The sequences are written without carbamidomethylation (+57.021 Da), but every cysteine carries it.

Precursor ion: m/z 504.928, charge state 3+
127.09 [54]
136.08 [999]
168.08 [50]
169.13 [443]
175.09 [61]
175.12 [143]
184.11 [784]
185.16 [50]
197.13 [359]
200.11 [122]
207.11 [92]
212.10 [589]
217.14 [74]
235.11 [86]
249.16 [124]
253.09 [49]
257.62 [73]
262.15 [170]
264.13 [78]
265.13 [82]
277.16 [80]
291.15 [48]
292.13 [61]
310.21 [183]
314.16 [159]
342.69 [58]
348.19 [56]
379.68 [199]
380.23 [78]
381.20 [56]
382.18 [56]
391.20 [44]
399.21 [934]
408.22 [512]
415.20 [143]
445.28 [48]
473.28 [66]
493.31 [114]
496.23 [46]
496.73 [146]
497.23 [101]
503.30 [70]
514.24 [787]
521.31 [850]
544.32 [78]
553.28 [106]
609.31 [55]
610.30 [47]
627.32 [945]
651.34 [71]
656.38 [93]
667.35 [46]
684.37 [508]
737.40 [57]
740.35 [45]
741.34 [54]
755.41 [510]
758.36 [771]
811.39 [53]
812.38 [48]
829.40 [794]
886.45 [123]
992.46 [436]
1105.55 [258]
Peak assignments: 136.08 is Y immonium, 169.13 is internal-PV-CO, 175.12 is y1, 184.11 is a2, 197.13 is internal-PV, 200.11 is y3 2+, 207.11 is internal-YA-CO, 212.10 is b2, 235.11 is internal-YA, 249.16 is internal-LY-CO, 253.09 is internal-DH, 257.62 is y4 2+, 262.15 is y2, 277.16 is internal-LY, 291.15 is b3-H2O, 292.13 is b3-NH3, 310.21 is internal-PVL, 314.16 is y5 2+, 348.19 is internal-LYA, 379.68 is y6 2+, 380.23 is a4, 381.20 is y3-H2O, 382.18 is y3-NH3, 391.20 is b4-NH3, 399.21 is y3, 408.22 is b4, 415.20 is y7 2+, 473.28 is internal-PVLY, 493.31 is a5, 496.23 is y4-H2O, 496.73 is y8 2+, 503.30 is b5-H2O, 514.24 is y4, 521.31 is b5, 544.32 is internal-PVLYA, 553.28 is y9 2+, 609.31 is y5-H2O, 610.30 is y5-NH3, 627.32 is y5, 651.34 is y11 2+, 656.38 is a6, 667.35 is b6-NH3, 684.37 is b6, 737.40 is b7-H2O, 740.35 is y6-H2O, 741.34 is y6-NH3, 755.41 is b7, 758.36 is y6, 811.39 is y7-H2O, 812.38 is y7-NH3, 829.40 is y7, 886.45 is b8, 992.46 is y8, 1105.55 is y9
Peptide candidates:
  QT(-h2o)PVLYAMLDHSR [85%]
  something unlisted [15%]
Modifications: dehydration on T2; Calculated monoisotopic mass: 1511.7555 Da; Protein match: Myelin protein P0 (MPZ, P25189); Measured neutral mass: 1511.762 Da

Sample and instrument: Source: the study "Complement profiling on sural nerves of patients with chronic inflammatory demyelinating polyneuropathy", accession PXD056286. Sample from Homo sapiens. Sample conditions: material: sural nerve. Cleavage enzyme: trypsin. Peptides were fragmented with HCD and the spectra were recorded on Q Exactive HF.